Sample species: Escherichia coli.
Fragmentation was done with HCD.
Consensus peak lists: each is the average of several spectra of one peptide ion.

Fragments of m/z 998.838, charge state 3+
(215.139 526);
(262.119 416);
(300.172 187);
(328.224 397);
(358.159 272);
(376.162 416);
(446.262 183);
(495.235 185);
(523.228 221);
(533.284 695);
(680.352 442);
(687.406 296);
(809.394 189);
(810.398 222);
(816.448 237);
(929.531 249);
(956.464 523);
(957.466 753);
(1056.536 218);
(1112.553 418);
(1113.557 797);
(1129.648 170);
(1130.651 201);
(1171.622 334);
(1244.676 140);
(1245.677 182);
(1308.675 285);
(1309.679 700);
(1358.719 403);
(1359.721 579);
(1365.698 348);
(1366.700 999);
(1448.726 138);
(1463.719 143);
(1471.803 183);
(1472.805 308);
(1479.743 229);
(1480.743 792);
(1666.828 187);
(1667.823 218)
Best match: EDLIWQDPLPQPIYN(deam)PTEQDIIDLK 50% / EDLIWQ(deam)DPLPQPIYNPTEQDIIDLK 5% / anything else 45%
Fragment assignments for the leading candidate:
1171.622	y10
358.159	b3
956.464	y8-NH3
1056.536	y9-H2O
1366.700	y23-H2O^2